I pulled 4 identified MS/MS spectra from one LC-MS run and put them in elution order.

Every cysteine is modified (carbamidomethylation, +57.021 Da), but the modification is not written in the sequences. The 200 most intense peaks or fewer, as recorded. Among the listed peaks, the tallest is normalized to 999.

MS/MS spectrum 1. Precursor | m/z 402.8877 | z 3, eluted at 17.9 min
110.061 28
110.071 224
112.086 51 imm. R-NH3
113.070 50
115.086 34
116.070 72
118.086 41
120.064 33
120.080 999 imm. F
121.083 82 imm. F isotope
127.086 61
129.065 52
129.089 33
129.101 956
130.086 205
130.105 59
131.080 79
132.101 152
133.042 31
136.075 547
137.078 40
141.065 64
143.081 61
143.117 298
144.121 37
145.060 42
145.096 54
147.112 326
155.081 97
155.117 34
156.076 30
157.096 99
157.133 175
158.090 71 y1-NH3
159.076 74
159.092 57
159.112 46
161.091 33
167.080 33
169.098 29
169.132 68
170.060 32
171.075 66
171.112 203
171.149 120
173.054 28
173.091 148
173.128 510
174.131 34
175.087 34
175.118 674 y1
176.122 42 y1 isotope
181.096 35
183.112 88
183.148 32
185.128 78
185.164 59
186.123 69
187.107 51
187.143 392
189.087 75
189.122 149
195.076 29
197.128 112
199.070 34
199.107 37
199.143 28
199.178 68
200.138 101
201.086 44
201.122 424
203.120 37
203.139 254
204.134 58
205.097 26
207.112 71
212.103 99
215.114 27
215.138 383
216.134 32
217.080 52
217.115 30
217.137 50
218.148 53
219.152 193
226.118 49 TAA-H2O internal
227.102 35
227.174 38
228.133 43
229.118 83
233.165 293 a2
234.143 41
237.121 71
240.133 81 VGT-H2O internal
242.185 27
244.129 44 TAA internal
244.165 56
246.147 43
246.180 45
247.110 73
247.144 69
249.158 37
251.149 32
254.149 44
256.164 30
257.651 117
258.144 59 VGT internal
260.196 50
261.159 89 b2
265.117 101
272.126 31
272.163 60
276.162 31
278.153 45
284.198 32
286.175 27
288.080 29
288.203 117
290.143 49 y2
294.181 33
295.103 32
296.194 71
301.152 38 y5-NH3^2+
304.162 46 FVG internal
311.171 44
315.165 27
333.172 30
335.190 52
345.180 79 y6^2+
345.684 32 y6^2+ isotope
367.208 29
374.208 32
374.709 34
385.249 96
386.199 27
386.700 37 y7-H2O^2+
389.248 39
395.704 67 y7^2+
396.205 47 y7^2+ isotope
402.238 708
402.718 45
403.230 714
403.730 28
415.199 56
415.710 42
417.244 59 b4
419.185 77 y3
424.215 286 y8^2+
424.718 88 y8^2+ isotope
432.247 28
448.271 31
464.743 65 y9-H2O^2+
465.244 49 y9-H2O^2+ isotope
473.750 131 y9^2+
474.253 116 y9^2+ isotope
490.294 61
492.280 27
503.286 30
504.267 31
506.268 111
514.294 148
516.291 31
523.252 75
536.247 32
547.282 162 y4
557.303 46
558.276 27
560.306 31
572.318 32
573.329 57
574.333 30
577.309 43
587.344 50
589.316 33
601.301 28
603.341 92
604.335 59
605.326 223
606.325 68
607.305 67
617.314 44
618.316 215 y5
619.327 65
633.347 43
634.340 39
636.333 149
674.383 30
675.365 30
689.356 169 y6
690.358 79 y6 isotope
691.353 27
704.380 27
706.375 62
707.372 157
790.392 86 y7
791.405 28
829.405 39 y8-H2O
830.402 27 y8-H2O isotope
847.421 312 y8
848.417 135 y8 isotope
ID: LFVGTAAKEDR
Estimated confidence: very high, 99%
Other candidates: none found
Explained intensity: 26%
Bond coverage: 9 of 10

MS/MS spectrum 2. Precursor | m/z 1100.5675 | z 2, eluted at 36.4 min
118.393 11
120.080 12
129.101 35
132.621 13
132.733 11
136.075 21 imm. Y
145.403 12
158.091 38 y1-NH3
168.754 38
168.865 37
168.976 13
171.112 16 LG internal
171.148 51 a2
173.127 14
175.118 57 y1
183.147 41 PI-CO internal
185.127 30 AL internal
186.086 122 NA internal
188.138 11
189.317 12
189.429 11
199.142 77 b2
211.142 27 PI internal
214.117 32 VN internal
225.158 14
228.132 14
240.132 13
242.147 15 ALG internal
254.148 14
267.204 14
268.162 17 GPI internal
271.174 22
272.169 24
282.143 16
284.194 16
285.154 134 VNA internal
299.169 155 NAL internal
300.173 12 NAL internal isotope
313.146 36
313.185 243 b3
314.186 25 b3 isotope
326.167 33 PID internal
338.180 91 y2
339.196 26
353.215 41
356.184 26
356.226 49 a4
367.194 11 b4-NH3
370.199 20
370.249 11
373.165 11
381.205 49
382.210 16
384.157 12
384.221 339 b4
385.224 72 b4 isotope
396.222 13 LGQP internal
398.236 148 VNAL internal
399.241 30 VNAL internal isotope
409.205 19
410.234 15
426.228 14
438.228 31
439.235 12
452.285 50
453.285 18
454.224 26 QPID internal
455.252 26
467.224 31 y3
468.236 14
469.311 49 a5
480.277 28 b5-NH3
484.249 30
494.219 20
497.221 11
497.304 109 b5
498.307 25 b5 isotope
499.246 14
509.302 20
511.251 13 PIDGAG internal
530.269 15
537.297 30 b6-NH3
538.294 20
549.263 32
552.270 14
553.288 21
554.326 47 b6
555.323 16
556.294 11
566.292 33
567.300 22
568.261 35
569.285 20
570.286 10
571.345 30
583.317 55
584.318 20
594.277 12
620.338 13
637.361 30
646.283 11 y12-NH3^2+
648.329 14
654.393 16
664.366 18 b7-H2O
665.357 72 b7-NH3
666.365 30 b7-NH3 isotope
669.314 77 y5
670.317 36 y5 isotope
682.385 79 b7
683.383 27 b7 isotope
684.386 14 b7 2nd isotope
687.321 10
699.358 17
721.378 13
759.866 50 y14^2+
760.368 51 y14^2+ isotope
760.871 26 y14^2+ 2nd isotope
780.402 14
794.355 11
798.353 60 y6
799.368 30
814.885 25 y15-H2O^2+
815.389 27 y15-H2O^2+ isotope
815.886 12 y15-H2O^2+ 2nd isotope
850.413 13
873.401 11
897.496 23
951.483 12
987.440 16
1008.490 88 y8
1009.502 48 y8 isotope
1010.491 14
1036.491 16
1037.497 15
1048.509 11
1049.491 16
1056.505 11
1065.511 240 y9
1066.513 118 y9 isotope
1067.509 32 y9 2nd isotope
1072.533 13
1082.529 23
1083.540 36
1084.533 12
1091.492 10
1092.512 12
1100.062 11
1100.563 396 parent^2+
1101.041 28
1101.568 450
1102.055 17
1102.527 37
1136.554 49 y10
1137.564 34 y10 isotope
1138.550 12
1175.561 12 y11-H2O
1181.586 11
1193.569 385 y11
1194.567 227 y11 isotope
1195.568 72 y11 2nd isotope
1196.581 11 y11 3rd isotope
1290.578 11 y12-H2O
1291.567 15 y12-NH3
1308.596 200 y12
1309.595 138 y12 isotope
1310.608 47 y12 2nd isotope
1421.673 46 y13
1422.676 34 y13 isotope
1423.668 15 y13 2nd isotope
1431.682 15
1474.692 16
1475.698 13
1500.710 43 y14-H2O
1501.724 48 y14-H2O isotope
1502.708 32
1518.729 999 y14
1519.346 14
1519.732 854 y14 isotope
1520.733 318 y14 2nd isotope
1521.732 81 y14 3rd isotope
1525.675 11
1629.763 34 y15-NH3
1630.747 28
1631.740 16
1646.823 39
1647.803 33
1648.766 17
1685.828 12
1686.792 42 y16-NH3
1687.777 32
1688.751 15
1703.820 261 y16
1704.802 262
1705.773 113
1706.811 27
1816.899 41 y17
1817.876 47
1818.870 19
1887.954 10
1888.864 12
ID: VVNALGQPIDGAGPIETTEYR
Estimated confidence: very high, 99%
Other candidates: none found
Explained intensity: 72%
Bond coverage: 17 of 20

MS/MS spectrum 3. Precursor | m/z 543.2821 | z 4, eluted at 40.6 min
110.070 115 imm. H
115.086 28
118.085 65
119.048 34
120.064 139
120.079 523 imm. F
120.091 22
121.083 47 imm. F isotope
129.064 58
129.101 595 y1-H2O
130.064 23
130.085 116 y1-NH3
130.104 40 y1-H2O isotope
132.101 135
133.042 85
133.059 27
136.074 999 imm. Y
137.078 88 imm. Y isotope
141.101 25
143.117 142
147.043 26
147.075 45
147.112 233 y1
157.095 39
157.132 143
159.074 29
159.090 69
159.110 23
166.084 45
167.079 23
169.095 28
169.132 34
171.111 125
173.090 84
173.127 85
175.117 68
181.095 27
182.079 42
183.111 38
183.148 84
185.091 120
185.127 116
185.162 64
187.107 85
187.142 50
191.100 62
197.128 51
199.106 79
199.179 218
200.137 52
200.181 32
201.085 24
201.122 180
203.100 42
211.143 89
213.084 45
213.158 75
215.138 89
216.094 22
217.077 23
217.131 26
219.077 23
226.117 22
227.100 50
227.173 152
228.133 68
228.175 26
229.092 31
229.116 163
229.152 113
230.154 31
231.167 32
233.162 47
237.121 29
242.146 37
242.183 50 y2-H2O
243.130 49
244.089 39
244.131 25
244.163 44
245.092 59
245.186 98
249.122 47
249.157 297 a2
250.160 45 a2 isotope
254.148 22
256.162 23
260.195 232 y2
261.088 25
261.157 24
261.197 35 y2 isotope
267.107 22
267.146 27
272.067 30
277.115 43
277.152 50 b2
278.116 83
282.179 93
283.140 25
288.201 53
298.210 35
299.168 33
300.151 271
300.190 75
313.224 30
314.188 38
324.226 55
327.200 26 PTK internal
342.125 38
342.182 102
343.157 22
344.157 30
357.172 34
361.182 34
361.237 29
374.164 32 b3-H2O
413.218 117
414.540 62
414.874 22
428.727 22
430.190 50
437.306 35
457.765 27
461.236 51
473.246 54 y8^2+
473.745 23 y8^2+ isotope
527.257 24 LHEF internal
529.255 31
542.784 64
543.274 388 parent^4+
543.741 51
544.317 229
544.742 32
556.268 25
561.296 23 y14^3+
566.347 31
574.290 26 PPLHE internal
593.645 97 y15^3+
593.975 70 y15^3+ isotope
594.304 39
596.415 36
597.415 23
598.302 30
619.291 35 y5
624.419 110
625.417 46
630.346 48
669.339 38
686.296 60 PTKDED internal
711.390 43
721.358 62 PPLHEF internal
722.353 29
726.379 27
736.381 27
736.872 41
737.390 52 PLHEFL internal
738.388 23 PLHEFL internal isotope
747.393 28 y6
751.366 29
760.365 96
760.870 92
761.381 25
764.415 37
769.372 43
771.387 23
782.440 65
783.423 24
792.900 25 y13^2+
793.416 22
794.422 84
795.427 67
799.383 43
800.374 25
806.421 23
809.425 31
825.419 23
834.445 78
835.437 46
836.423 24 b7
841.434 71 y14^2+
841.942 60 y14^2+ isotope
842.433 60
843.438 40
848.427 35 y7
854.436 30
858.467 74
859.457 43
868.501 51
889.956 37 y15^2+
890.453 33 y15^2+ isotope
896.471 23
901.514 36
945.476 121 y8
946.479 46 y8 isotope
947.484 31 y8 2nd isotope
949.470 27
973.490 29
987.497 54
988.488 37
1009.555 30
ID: YLDPPLHEFLPTKDEDIK
Estimated confidence: high, 90%
Other candidates: none found
Explained intensity: 36%
Bond coverage: 11 of 17

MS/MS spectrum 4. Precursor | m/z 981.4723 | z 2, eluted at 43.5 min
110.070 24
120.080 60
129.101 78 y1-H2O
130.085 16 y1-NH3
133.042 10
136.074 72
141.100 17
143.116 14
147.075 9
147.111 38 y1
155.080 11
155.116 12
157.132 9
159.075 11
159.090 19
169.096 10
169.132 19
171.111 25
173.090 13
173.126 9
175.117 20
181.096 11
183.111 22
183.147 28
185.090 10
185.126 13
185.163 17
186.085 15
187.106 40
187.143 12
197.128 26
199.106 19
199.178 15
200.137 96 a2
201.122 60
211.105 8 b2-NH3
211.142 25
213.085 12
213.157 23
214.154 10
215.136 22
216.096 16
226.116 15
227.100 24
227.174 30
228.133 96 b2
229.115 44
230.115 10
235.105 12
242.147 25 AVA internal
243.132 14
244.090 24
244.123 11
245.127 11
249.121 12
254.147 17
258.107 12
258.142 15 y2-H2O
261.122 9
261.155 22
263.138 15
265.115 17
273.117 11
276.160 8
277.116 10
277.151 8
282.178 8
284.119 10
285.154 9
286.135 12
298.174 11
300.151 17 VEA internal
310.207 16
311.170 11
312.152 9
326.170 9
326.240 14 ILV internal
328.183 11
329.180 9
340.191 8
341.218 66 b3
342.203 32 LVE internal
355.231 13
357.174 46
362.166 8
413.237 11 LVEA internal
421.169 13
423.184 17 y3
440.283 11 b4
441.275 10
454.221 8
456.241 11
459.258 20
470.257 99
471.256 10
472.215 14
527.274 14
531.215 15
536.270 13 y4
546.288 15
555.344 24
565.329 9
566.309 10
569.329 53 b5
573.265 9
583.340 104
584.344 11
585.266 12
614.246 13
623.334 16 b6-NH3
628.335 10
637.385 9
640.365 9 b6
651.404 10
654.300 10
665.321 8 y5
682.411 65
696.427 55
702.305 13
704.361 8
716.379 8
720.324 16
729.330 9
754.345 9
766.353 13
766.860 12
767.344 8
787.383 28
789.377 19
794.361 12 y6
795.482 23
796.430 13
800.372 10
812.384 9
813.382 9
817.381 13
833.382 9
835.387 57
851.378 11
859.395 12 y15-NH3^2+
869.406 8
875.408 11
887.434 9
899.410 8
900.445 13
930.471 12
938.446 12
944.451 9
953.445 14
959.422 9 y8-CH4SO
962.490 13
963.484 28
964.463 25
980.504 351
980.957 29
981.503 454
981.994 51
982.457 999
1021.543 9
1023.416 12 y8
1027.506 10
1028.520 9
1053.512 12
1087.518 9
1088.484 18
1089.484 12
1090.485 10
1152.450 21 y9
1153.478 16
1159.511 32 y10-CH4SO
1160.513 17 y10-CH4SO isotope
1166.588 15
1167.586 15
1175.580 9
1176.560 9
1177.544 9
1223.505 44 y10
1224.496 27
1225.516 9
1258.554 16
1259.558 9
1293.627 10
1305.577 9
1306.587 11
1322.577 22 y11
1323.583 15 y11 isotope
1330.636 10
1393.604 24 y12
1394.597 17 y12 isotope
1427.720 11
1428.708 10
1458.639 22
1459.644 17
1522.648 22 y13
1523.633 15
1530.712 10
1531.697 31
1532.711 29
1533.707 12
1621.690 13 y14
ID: NILVEAVAENDEELM[Oxidation]EK
Estimated confidence: very high, 99%
Other candidates: none found
Explained intensity: 16%
Bond coverage: 13 of 16

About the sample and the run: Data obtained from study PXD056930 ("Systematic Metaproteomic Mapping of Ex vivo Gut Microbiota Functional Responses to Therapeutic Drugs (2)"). Experimental condition: organism: human gut metagenome; material: feces (ex vivo cultured gut microbiota). Peptides were generated by digestion with trypsin. Spectra from Orbitrap Exploris 480, fragmentation method HCD.